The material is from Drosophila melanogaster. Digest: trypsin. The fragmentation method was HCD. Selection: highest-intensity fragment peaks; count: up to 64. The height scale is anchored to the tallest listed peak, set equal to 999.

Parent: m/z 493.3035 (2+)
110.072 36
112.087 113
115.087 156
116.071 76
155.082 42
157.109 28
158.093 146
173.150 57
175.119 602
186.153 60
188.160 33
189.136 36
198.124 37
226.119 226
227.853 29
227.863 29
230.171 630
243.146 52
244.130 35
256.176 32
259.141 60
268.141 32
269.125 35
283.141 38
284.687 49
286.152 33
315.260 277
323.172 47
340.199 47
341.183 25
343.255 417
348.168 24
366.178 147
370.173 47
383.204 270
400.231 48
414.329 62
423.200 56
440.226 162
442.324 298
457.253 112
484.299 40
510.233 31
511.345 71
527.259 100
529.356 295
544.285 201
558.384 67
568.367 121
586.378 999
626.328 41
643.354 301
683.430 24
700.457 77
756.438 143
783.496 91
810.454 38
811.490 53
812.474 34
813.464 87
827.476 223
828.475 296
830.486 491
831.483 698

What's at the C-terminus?
Residue: arginine (R).

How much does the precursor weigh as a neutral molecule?
The expression (m/z − 1.00728) × 2 evaluates to 984.592 Da.

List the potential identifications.
[TMT6plex]-LVSGPQR
How sure: high
Other possibilities: nothing close

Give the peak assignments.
{"175.119": "y1", "400.231": "y3", "457.253": "y4", "544.285": "y5", "643.354": "y6", "343.255": "b1", "442.324": "b2", "529.356": "b3", "586.378": "b4", "683.430": "b5", "811.490": "b6", "157.109": "y1-H2O", "158.093": "y1-NH3", "286.152": "y2-NH3", "383.204": "y3-NH3", "440.226": "y4-NH3", "527.259": "y5-NH3", "626.328": "y6-NH3", "511.345": "b3-H2O", "568.367": "b4-H2O", "315.260": "a1", "414.329": "a2", "558.384": "a4", "783.496": "a6", "484.299": "prec-H2O++", "155.082": "GP internal", "198.124": "PQ-CO internal", "226.119": "PQ internal", "244.130": "VSG internal", "283.141": "GPQ internal", "341.183": "VSGP internal", "370.173": "SGPQ internal", "112.087": "Imm-R-NH3", "230.171": "cleaved tag"}

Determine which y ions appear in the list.
y1, y3, y4, y5 and y6.

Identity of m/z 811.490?
Ion b6 is the peak at m/z 811.490: the first 6 residues (LVSGPQ), charge 1+.

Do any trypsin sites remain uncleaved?
No, none.